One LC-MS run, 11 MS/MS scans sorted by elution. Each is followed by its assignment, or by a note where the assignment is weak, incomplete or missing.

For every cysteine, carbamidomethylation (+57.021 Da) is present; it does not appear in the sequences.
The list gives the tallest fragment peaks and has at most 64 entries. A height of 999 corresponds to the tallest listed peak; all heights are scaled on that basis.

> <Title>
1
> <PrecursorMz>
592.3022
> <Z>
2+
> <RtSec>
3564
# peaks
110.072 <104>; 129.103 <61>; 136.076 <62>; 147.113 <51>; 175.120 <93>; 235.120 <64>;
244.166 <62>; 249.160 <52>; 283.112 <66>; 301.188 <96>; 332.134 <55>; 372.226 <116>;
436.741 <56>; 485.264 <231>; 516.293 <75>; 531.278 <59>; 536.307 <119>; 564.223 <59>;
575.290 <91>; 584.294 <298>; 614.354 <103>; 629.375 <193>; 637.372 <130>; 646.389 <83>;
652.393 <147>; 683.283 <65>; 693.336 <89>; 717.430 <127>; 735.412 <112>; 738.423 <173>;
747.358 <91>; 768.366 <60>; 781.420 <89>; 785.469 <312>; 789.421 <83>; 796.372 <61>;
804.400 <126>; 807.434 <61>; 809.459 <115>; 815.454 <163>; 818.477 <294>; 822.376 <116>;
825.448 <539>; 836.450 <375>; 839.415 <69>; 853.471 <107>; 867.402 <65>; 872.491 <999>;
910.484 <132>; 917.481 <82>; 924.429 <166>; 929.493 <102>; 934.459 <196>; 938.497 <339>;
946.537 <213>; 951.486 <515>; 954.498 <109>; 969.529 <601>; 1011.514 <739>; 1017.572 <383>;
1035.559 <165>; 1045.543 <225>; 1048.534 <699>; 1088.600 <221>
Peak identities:
175.120 y1
637.372 y5
738.423 y6
825.448 y7
954.498 y8
1011.514 y9
372.226 y3-NH3
807.434 y7-H2O
Matches:
1) ATGESTTFTIR, probability 0.99
Calculated monoisotopic mass: 1182.5881 Da
Share of listed intensity explained: 17%

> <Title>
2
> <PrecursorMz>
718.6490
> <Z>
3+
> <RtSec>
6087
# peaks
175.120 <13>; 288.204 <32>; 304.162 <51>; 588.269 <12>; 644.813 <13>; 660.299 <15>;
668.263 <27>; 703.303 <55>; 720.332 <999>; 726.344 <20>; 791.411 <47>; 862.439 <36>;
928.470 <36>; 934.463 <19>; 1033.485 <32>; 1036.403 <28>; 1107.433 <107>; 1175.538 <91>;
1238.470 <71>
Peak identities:
175.120 y1
288.204 y2
791.411 y7
928.470 y8
1175.538 y10
588.269 y10 2+
644.813 y11 2+
726.344 y12 2+
Matches:
1) ESEGNADYLSCHSMVADLR, probability 0.90
Calculated monoisotopic mass: 2152.9154 Da
Share of listed intensity explained: 16%

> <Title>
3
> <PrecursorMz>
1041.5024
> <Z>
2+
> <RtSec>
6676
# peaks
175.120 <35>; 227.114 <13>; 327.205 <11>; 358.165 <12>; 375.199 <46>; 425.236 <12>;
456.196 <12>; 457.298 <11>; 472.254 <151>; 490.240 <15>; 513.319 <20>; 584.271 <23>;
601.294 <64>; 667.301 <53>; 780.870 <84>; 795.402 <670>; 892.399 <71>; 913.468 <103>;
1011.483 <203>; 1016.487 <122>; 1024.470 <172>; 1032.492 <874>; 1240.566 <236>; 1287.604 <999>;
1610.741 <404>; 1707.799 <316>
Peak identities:
175.120 y1
375.199 y3
667.301 y5
795.402 y6
1240.566 y10
1610.741 y13
472.254 b4
601.294 b5
913.468 b8
1287.604 b11
1707.799 b14
227.114 b2-NH3
584.271 b5-NH3
780.870 b13-H2O 2+
1032.492 precursor-H2O 2+
Matches:
1) SRLDELQAQMDKYEAER, probability 0.99
Calculated monoisotopic mass: 2080.9848 Da
Share of listed intensity explained: 86%

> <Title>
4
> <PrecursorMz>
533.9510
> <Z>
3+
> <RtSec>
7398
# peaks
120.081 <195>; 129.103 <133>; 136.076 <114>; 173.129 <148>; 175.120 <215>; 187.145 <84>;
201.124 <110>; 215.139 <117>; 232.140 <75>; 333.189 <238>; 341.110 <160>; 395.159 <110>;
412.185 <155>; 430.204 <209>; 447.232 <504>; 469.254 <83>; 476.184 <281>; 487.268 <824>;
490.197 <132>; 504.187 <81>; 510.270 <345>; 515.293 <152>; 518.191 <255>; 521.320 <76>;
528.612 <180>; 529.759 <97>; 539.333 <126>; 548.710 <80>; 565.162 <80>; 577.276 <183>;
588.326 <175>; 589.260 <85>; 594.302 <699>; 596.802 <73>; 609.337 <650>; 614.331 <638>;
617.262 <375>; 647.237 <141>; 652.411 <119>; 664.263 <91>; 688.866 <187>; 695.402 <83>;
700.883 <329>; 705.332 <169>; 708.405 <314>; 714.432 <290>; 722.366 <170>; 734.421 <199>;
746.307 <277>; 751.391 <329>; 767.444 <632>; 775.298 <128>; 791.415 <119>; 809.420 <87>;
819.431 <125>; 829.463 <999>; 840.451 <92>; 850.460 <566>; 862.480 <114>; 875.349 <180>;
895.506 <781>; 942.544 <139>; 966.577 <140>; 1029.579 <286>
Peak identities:
333.189 y2
487.268 y4
714.432 y6
829.463 y7
942.544 y8
1029.579 y9
515.293 y9 2+
129.103 y1-H2O
469.254 y4-H2O
341.110 b3-H2O
Matches:
1) EDNVLSIDVKPGWK, probability 0.90
Calculated monoisotopic mass: 1598.8304 Da
Share of listed intensity explained: 22%

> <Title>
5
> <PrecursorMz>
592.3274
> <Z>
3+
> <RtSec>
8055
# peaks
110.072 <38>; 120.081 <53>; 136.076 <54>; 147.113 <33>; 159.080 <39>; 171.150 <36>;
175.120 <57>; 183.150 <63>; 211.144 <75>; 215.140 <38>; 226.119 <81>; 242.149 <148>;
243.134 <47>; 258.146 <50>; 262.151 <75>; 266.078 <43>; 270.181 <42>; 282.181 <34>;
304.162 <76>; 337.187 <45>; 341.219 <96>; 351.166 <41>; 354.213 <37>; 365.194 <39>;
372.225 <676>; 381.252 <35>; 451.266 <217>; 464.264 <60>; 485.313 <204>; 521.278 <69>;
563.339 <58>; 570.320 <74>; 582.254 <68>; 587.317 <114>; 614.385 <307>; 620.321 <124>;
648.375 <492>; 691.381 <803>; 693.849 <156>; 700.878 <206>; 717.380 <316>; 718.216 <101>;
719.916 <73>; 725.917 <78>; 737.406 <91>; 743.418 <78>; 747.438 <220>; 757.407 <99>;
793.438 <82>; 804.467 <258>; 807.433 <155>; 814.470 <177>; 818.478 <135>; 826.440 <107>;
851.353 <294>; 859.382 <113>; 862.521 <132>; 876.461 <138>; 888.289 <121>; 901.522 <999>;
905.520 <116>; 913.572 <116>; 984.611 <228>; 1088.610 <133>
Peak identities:
147.113 y1
372.225 y3
485.313 y4
648.375 y5
747.438 y6
818.478 y7
905.520 y8
242.149 b2
341.219 b3
258.146 y2-NH3
354.213 y3-H2O
136.076 immonium Y
Matches:
1) LQVIDETASAVYLPQK, probability 0.99
Calculated monoisotopic mass: 1773.9513 Da
Share of listed intensity explained: 24%

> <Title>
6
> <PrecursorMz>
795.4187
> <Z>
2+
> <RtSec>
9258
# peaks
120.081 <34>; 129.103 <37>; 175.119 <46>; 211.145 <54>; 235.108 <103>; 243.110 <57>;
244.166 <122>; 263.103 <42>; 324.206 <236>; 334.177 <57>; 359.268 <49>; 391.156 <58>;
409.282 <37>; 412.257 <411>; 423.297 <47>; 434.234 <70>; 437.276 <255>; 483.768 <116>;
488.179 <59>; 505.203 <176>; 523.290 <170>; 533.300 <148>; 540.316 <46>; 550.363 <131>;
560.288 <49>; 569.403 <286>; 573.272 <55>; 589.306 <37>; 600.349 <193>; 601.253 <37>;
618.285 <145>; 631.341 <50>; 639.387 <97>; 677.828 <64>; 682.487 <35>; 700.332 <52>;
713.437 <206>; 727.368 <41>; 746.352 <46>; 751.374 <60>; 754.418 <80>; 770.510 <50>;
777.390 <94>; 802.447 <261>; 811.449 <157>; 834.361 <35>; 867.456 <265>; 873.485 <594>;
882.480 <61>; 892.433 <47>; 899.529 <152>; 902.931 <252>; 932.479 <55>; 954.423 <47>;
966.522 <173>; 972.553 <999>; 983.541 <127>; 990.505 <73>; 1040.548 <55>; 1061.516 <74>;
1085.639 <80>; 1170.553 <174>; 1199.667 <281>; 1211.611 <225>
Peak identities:
244.166 y2
412.257 y4
540.316 y5
639.387 y6
802.447 y7
873.485 y8
972.553 y9
1085.639 y10
600.349 y11 2+
263.103 b2
505.203 b4
618.285 b5
129.103 y1-H2O
523.290 y5-NH3
488.179 b4-NH3
700.332 b6-NH3
235.108 a2
243.110 int QN
334.177 int VAY
120.081 immonium F
Matches:
1) DFQNIVAYVQPAPK, probability 0.99
Calculated monoisotopic mass: 1588.8249 Da
Share of listed intensity explained: 44%

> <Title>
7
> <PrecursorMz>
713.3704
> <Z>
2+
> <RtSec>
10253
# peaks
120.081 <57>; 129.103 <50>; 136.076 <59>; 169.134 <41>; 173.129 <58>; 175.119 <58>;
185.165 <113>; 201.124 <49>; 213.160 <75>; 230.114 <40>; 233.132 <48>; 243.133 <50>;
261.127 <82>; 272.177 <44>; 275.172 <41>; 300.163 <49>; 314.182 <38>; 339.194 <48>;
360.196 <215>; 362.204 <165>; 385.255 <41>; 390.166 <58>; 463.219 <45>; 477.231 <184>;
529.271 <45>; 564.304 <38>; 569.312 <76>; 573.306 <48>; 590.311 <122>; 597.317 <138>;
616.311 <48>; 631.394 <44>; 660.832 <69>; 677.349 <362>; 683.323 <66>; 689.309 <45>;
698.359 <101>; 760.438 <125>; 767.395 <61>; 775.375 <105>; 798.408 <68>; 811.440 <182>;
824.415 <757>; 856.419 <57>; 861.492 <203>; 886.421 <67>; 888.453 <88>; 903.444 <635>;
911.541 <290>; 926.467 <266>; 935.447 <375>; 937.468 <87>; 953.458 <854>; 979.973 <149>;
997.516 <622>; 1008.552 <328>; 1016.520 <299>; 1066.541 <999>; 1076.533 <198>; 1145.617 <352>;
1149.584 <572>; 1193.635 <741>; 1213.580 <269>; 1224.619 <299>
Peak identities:
275.172 y3
362.204 y4
477.231 y5
590.311 y6
677.349 y7
824.415 y8
953.458 y9
1066.541 y10
1213.580 y11
213.160 b2
360.196 b3
129.103 y1-H2O
935.447 y9-H2O
1149.584 y11-CH4SO
185.165 a2
463.219 int FSLD
120.081 immonium F
Matches:
1) VIM(ox)LEFSLDSAGK, probability 0.99
Calculated monoisotopic mass: 1424.7221 Da
Share of listed intensity explained: 44%

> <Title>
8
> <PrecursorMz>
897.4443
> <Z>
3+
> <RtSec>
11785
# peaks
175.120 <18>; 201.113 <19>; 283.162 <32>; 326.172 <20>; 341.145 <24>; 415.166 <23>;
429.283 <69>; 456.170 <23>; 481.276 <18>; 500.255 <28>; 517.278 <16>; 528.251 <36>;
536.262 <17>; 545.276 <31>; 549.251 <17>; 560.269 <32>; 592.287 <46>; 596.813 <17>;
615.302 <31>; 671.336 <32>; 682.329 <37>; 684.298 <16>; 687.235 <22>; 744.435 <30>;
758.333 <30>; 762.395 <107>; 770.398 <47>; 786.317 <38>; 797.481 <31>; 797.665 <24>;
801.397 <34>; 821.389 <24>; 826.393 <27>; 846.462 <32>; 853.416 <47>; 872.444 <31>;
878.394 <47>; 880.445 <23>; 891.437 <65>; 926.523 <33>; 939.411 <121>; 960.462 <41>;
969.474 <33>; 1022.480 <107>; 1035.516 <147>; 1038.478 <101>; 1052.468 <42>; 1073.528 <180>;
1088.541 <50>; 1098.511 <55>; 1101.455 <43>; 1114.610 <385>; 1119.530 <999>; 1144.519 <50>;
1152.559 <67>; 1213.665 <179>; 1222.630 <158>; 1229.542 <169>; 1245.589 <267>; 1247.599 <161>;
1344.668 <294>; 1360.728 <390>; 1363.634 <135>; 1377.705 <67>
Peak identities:
175.120 y1
592.287 y5
762.395 y7
891.437 y8
1022.480 y9
1119.530 y10
560.269 y10 2+
1247.599 y11
671.336 b6
770.398 b7
1245.589 b12
1344.668 b13
615.302 y11-H2O 2+
415.166 int PMEG
528.251 int PMEGI
Matches:
1) VFGMVHVETSTGVVQPMEGIGSLCR, probability 0.90
Calculated monoisotopic mass: 2689.3026 Da
Share of listed intensity explained: 41%

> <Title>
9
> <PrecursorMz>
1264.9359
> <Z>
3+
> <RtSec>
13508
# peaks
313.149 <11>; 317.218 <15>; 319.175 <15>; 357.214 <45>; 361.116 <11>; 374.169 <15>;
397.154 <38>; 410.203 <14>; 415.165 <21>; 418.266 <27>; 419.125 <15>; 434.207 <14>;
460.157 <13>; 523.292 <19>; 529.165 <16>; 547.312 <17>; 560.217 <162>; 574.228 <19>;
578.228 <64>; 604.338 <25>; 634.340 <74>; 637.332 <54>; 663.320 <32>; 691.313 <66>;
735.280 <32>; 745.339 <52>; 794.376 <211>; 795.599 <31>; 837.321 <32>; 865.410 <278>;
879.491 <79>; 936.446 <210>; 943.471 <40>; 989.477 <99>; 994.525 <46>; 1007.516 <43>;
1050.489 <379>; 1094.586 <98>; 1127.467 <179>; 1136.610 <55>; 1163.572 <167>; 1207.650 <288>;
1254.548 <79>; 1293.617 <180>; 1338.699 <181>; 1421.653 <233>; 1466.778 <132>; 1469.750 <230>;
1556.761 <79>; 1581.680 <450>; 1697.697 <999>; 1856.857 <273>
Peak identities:
317.218 y3
418.266 y4
547.312 y5
634.340 y6
794.376 y7
865.410 y8
936.446 y9
1050.489 y10
1163.572 y11
1421.653 y13
1581.680 y14
357.214 b3
879.491 b8
1094.586 b10
604.338 b11 2+
1338.699 b12
1469.750 b13
313.149 int PSQ
374.169 int SSQA
410.203 int PPSQ
419.125 int CEE
637.332 int PPSQLN
Matches:
1) KIDPPSQLNTLMMSSQAQLQCEEINAACSETLGK, probability 0.99
Calculated monoisotopic mass: 3791.7838 Da
Share of listed intensity explained: 47%

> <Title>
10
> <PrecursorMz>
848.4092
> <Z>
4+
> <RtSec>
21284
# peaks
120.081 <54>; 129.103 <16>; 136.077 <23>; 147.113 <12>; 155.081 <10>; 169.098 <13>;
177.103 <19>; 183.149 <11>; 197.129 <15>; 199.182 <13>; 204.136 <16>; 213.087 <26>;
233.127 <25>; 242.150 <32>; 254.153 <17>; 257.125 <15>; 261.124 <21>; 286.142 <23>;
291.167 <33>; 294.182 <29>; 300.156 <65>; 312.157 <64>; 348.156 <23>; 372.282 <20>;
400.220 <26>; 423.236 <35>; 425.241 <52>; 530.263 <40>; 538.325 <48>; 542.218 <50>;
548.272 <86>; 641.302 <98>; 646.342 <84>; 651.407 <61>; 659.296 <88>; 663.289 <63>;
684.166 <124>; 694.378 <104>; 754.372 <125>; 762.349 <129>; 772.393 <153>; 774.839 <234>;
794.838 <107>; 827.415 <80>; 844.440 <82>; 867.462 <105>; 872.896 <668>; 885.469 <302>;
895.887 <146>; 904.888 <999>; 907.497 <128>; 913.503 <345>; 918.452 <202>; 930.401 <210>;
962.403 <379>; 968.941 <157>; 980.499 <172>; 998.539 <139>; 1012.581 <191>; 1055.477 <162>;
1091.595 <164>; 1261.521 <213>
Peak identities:
147.113 y1
204.136 y2
291.167 y3
548.272 y5
663.289 y6
762.349 y7
918.452 y9
774.839 y15 2+
904.888 y17 2+
962.403 y18 2+
348.156 b3
659.296 b6
772.393 b7
885.469 b8
998.539 b9
129.103 y1-H2O
530.263 y5-H2O
872.896 y17-CH4SO 2+
895.887 y17-H2O 2+
930.401 y18-CH4SO 2+
542.218 b5-H2O
641.302 b6-H2O
754.372 b7-H2O
867.462 b8-H2O
213.087 int PD
233.127 int PY-CO
261.124 int PY
286.142 int ADV
300.156 int LAD
312.157 int PDV
425.241 int PDVL
538.325 int PDVLL
651.407 int PDVLLL
120.081 immonium F
136.077 immonium Y
Matches:
1) EAFPDVLLLADVALDPYSSM(ox)GHDGVVDEQSGK, probability 0.90
Calculated monoisotopic mass: 3389.5973 Da
Share of listed intensity explained: 67%

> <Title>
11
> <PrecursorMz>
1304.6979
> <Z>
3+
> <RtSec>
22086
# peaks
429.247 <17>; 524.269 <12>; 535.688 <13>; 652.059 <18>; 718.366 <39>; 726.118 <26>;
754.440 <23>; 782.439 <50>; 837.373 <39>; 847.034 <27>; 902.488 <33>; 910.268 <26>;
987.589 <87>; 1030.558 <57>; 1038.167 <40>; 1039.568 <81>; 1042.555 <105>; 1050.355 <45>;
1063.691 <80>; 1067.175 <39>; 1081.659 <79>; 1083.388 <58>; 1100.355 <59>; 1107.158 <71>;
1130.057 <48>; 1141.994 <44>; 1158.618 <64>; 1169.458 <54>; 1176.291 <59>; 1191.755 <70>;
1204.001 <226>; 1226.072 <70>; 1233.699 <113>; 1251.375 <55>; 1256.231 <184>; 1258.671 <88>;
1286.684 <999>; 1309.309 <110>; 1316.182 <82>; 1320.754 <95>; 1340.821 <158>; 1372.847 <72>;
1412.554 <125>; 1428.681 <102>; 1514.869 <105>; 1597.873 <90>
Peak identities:
718.366 y6
1042.555 y10
782.439 b8
1030.558 b10
1158.618 b11
1286.684 b12
1597.873 b15
429.247 int PFLA
524.269 int PITPD
Matches:
1) RAAVEALAFTQQPITPDLPFLAFQPFPAGVSEDVLR, probability 0.60

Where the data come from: The study's record names Homo sapiens and Toxoplasma gondii RH. Experimental condition: strain: RH AP2XII-1 mAID / AP2XI-2 mAID; material: infected human foreskin fibroblast cells; genotype: AP2XII-1 and AP2XI-2 conditional double knockdown (auxin-inducible degron); treatment: indole-3-acetic acid (AP2 depletion); time: 48 h; medium: DMEM with 10% fetal bovine serum. For digestion, trypsin was used. MS instrument: Q Exactive HF.